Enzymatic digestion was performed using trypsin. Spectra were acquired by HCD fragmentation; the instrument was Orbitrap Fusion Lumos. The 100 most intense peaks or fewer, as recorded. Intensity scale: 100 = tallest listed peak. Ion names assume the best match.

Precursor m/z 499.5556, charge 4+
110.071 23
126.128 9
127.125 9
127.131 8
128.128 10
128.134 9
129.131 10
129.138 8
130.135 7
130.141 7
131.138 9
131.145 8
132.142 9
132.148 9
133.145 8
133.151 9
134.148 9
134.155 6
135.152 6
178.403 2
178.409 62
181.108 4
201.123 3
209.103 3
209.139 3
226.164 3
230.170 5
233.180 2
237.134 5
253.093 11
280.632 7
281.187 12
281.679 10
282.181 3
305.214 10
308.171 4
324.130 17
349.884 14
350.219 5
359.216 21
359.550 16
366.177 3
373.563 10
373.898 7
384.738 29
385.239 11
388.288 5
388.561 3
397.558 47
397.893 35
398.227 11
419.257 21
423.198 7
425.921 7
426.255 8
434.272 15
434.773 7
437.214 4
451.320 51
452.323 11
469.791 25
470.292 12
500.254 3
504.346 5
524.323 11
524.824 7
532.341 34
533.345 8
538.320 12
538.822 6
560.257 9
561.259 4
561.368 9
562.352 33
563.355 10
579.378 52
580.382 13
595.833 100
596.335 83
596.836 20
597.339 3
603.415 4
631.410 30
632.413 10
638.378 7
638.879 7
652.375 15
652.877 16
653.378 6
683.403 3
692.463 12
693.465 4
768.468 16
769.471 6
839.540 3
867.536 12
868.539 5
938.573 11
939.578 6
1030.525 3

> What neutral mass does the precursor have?
Computed: 1994.193 Da. Method: (m/z − 1.00728) × 4.

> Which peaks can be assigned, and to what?
451.320 (y1), 226.164 (y1^2+), 579.378 (y2), 692.463 (y3), 419.257 (b1), 532.341 (b2), 631.410 (b3), 768.468 (b4), 384.738 (b4^2+), 867.536 (b5), 434.272 (b5^2+), 938.573 (b6), 469.791 (b6^2+), 538.320 (b7^2+), 359.216 (b7^3+), 595.833 (b8^2+), 397.558 (b8^3+), 652.375 (b9^2+), 561.368 (y2-H2O), 562.352 (y2-NH3), 281.679 (y2-NH3^2+), 504.346 (a2), 603.415 (a3), 839.540 (a5), 181.108 (AH-CO internal), 209.103 (AH internal), 209.139 (VH-CO internal), 237.134 (VH internal), 253.093 (HD internal), 308.171 (HVA internal), 324.130 (AHD internal), 350.219 (LVH internal), 366.177 (HDL internal), 423.198 (VAHD internal), 437.214 (AHDL internal), 110.071 (Imm-H), 305.214 (cleaved tag), 126.128 (reporter ion), 127.125 (reporter ion), 127.131 (reporter ion), 128.128 (reporter ion), 128.134 (reporter ion), 129.131 (reporter ion), 129.138 (reporter ion), 130.135 (reporter ion), 130.141 (reporter ion), 131.138 (reporter ion), 131.145 (reporter ion), 132.142 (reporter ion), 132.148 (reporter ion), 133.145 (reporter ion), 133.151 (reporter ion), 134.148 (reporter ion), 134.155 (reporter ion), 135.152 (reporter ion), 282.181 (y2-NH3^2+ isotope), 359.550 (b7^3+ isotope), 385.239 (b4^2+ isotope), 397.893 (b8^3+ isotope), 398.227 (b8^3+ 2nd isotope), 434.773 (b5^2+ isotope), 452.323 (y1 isotope), 470.292 (b6^2+ isotope), 533.345 (b2 isotope), 538.822 (b7^2+ isotope), 563.355 (y2-NH3 isotope), 580.382 (y2 isotope), 596.335 (b8^2+ isotope), 596.836 (b8^2+ 2nd isotope), 597.339 (b8^2+ 3rd isotope), 632.413 (b3 isotope), 652.877 (b9^2+ isotope), 653.378 (b9^2+ 2nd isotope), 693.465 (y3 isotope), 769.471 (b4 isotope), 868.539 (b5 isotope), 939.578 (b6 isotope)

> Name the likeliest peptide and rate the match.
(tmtpro)-NLVHVAHDLIQK(tmtpro)
Assignment confidence: very strong

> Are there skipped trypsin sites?
Missed cleavages: none.